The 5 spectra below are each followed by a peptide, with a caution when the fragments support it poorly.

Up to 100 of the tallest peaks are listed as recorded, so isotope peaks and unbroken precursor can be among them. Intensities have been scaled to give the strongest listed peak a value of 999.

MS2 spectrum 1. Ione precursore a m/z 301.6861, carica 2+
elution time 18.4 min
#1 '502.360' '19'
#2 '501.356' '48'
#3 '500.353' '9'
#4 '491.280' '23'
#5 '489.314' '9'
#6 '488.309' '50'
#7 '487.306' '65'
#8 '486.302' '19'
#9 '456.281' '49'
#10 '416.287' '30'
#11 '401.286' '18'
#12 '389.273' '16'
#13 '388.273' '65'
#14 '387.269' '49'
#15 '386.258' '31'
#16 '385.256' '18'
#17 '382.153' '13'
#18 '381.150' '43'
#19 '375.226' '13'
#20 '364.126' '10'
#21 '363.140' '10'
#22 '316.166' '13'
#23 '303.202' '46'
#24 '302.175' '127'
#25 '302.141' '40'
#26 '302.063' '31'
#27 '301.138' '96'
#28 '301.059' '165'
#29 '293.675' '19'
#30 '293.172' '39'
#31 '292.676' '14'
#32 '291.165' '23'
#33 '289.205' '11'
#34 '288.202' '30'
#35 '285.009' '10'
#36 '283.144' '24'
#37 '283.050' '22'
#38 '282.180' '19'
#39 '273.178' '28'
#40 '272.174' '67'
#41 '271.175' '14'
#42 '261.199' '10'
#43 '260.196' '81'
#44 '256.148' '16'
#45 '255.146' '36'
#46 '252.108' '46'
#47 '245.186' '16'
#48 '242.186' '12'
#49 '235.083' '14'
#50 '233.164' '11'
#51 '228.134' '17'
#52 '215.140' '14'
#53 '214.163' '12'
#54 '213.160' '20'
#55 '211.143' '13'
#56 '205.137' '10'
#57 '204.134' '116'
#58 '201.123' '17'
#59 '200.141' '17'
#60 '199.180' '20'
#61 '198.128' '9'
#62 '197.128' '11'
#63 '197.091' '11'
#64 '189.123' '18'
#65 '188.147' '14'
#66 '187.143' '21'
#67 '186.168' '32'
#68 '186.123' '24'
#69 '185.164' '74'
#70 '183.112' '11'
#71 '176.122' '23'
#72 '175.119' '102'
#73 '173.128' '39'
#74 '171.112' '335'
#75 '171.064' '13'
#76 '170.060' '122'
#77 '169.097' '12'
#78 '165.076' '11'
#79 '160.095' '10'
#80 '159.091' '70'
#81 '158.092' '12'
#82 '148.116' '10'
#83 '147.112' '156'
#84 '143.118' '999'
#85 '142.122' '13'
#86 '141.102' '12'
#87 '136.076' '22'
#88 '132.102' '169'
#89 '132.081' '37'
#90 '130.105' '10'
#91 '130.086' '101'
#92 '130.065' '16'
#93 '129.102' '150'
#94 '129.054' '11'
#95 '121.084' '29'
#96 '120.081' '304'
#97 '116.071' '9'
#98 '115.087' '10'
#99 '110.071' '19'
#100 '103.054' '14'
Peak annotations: 147.112 y1 +K, 204.134 y2 +G, 200.141 b2 +KA, 271.175 b3 +A, 129.102 y1-H2O, 130.086 y1-NH3, 186.123 y2-H2O, 183.112 b2-NH3, 292.676 parent-H2O++, 293.172 parent-NH3++, 130.105 y1-H2O isotope, 148.116 y1 isotope, 205.137 y2 isotope, 293.675 parent-NH3++ isotope
Proposed sequence: KAAGAGK
Conf.: 90%
Modified residues: none; Chemical formula: C25H47N9O8; Backbone bonds with an ion: 4 of 6

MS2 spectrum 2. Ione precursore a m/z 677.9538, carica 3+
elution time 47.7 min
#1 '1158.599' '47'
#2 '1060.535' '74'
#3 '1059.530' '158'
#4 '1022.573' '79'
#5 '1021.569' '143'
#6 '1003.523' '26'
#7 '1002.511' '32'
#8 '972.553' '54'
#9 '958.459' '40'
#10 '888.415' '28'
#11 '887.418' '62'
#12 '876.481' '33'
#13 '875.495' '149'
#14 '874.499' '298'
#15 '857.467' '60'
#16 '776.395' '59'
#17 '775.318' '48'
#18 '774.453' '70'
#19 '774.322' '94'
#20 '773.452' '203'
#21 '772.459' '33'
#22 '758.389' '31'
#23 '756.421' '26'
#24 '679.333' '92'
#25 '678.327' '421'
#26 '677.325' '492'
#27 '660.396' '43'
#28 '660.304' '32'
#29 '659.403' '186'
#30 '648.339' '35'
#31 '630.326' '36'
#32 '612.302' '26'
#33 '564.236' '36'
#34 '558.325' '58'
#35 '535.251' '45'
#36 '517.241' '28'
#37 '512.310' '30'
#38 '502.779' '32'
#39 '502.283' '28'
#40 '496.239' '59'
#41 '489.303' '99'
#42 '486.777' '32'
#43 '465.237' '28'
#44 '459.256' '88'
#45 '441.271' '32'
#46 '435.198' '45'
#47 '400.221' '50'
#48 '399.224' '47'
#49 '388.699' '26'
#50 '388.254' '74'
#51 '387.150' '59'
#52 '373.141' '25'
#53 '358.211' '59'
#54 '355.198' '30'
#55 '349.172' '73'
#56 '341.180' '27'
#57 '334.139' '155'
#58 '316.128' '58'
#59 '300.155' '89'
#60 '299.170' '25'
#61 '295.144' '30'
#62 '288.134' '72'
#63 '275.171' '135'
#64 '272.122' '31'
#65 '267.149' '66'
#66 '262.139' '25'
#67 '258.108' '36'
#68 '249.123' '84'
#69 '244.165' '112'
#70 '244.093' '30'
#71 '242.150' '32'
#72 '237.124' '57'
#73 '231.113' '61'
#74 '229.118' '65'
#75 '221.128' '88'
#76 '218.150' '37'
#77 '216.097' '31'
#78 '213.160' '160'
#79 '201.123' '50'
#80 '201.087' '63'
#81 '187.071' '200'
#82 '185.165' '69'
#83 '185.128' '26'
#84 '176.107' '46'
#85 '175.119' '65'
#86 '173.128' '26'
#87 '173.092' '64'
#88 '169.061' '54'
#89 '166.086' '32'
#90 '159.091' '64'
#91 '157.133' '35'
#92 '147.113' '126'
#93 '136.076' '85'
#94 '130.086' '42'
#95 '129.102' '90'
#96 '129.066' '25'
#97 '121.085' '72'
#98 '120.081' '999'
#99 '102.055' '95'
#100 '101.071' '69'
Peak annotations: 147.113 y1 +K, 262.139 y2 +D, 349.172 y3 +S, 496.239 y4 +F, 774.322 y6 +DY, 887.418 y7 +L, 958.459 y8 +A, 201.087 b2 +AE, 258.108 b3 +G, 387.150 b4 +E, 129.102 y1-H2O, 130.086 y1-NH3, 166.086 y3-H2O++, 535.251 y9-H2O++, 173.092 a2, 300.155 int ALD, 101.071 imm Q, 102.055 imm E, 120.081 imm F, 136.076 imm Y, 159.091 imm W, 121.085 imm F isotope, 888.415 y7 isotope
Proposed sequence: AEGEWEDQEALDYFSDK
Conf.: 99%
Modified residues: none; Chemical formula: C89H122N20O35; Backbone bonds with an ion: 10 of 16; Protein match: Bcl-2-associated transcription factor 1 (BCLAF1, Q9NYF8); Protein positions: 371-387

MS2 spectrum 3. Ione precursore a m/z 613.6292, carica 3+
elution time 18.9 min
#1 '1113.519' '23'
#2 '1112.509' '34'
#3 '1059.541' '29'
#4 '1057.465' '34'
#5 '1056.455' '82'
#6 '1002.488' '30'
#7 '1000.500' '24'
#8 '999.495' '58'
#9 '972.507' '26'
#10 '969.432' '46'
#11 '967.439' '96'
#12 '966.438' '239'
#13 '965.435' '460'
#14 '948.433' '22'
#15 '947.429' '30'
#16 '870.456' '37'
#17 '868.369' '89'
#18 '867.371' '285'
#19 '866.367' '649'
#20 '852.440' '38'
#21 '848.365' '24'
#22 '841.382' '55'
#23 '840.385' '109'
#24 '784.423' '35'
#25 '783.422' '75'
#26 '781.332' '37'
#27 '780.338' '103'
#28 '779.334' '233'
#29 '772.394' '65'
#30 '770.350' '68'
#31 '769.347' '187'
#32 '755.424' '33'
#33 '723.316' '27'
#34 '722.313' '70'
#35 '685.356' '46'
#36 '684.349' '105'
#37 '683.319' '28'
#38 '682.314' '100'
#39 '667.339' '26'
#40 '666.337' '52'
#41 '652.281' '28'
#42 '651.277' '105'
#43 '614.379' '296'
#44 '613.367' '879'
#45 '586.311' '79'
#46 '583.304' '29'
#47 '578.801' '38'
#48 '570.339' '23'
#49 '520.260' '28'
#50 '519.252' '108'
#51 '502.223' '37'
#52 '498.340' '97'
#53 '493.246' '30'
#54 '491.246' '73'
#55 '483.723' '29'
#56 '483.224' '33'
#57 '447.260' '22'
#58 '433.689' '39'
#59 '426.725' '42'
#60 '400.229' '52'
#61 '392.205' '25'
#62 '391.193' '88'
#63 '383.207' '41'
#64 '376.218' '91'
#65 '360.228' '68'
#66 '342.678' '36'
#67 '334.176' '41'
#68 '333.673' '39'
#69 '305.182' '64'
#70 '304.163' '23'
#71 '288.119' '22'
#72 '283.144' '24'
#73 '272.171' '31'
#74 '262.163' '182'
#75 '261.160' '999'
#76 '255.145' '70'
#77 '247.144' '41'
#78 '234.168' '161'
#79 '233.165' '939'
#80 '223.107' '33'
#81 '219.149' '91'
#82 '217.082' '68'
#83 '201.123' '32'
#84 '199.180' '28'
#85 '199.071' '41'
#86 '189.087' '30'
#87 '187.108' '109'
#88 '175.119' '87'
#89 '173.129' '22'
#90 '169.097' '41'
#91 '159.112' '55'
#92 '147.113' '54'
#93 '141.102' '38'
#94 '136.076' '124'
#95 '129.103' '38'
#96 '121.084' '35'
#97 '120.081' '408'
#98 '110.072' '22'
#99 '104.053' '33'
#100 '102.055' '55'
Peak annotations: 175.119 y1 +R, 304.163 y2 +E, 391.193 y3 +S, 519.252 y4 +Q, 682.314 y5 +Y, 769.347 y6 +S, 840.385 y7 +A, 969.432 y8 +E, 1056.455 y9 +S, 583.304 b5, 684.349 b6 +T, 342.678 b6++, 783.422 b7 +V, 392.205 b7++, 870.456 b8 +S, 999.495 b9 +E, 502.223 y4-NH3, 283.144 b5-H2O++, 666.337 b6-H2O, 333.673 b6-H2O++, 383.207 b7-H2O++, 852.440 b8-H2O, 426.725 b8-H2O++, 491.246 b9-H2O++, 755.424 a7, 288.119 int SEA, 102.055 imm E, 104.053 imm M, 136.076 imm Y, 520.260 y4 isotope, 667.339 b6-H2O isotope, 683.319 y5 isotope, 685.356 b6 isotope, 770.350 y6 isotope, 784.423 b7 isotope, 841.382 y7 isotope, 1000.500 b9 isotope, 1057.465 y9 isotope
Proposed sequence: RPPTMTVSEASYQSER
Conf.: 99%
Modified residues: none; Chemical formula: C76H123N23O28S; Backbone bonds with an ion: 11 of 15; Protein match: LIM domain only protein 7 (LMO7, Q8WWI1); Protein positions: 815-830

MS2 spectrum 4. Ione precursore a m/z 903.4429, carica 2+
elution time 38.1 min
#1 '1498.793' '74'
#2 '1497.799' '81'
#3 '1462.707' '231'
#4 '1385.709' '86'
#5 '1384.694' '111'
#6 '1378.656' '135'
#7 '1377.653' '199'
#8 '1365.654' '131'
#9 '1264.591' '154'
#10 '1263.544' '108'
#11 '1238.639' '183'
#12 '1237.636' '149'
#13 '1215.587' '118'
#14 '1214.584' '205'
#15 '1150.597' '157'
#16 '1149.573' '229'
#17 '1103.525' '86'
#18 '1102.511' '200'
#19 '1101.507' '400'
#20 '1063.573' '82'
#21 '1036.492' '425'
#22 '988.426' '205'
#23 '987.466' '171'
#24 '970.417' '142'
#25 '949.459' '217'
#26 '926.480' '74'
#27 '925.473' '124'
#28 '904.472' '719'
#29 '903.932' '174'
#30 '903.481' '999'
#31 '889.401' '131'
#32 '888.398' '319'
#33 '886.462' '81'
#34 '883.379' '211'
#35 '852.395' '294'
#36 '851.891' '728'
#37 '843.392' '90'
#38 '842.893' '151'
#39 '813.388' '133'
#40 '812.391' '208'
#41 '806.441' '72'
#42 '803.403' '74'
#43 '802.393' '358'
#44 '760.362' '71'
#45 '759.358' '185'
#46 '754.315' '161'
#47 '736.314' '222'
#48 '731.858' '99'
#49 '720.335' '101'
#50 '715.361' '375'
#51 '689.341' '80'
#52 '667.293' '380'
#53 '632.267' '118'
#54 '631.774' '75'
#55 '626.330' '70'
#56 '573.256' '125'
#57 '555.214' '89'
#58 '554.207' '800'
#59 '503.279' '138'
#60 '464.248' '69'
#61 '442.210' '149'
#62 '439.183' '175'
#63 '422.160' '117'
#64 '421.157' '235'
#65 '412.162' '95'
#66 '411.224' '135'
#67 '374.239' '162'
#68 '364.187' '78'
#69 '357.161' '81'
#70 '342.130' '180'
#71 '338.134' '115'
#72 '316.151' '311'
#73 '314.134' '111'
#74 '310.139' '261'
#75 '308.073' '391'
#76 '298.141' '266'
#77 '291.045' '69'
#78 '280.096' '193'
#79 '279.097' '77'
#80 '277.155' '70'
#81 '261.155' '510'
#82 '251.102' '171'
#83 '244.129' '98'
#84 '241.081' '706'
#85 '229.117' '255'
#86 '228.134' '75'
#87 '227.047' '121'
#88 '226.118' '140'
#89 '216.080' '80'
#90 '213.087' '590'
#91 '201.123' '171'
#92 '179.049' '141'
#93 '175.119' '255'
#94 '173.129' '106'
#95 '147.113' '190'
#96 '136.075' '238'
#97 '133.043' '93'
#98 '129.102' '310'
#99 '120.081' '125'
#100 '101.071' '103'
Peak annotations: 175.119 y1 +R, 573.256 y4 +C[Carbamidomethyl]TH, 759.358 y6 +SV, 888.398 y7 +E, 987.466 y8 +V, 1101.507 y9 +N, 1214.584 y10 +L, 1377.653 y11 +Y, 689.341 y11++, 229.117 b2 +VE, 316.151 b3 +S, 298.141 b3-H2O, 411.224 b4-H2O, 802.393 b7-NH3, 201.123 a2, 364.187 int SIY, 133.043 imm C(cam), 136.075 imm Y, 760.362 y6 isotope, 803.403 b7-NH3 isotope, 889.401 y7 isotope, 1102.511 y9 isotope, 1103.525 y9 2nd isotope, 1215.587 y10 isotope, 1378.656 y11 isotope
Proposed sequence: VESIYLNVESVC[Carbamidomethyl]THR
Conf.: 99%
Modified residues: carbamidomethylation on C12; Chemical formula: C77H124N22O26S; Backbone bonds with an ion: 10 of 14; Protein match: 6-phosphofructo-2-kinase/fructose-2,6-bisphosphatase 3 (PFKFB3, Q16875); Protein positions: 429-443

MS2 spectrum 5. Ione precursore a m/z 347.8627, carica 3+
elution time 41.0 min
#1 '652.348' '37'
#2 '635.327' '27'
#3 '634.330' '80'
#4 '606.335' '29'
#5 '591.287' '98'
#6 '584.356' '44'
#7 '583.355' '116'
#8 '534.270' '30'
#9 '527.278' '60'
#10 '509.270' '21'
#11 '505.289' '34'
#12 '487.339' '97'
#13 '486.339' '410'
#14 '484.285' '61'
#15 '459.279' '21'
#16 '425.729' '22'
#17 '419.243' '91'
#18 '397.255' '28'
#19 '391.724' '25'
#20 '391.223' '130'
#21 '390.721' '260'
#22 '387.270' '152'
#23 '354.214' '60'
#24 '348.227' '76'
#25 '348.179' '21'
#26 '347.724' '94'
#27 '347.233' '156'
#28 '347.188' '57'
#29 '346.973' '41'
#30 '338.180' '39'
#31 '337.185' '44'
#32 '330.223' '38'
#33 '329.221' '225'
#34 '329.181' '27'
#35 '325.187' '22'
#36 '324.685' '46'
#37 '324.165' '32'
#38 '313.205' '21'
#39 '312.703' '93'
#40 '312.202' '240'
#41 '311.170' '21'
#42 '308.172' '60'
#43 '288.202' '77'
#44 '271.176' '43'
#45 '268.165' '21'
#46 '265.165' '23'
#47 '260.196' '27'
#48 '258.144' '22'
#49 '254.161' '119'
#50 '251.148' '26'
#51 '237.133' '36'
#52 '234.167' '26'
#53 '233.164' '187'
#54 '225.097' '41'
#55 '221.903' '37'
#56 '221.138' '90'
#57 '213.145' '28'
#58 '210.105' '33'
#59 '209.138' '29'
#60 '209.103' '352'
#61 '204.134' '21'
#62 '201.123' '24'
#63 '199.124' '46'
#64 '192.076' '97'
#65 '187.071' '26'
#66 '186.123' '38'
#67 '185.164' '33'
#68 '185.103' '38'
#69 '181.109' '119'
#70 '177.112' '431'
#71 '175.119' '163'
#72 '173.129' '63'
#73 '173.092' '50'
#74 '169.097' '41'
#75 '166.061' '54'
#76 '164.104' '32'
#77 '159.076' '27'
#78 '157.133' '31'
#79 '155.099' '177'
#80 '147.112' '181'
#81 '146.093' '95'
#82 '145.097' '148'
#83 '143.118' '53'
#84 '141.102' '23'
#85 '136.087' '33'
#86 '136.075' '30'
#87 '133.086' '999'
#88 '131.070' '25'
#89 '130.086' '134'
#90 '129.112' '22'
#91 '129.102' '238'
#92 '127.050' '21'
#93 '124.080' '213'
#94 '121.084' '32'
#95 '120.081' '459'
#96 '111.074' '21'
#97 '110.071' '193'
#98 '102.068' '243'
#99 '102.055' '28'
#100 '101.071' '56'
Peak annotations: 175.119 y1 +R, 169.097 b2 +AP, 337.185 b4 +AP, 141.102 a2, 129.112 imm R
Proposed sequence: APAPSAVVSSR
Conf.: 50%
Other possibilities: TADGIVSHLK with an M+1 precursor [25%]
Another sequence also explains some of the peaks.

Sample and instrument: Sample origin: Homo sapiens. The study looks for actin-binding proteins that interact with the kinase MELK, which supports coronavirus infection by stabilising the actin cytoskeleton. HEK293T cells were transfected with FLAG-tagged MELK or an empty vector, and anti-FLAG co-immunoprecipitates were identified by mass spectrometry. Experimental condition: strain: HEK293T; material: cell lysate; extract: anti-FLAG immunoprecipitate, 3×FLAG peptide eluate; time: 48 h after transfection. The protease used was trypsin. Spectra were recorded on Q Exactive HF using HCD fragmentation.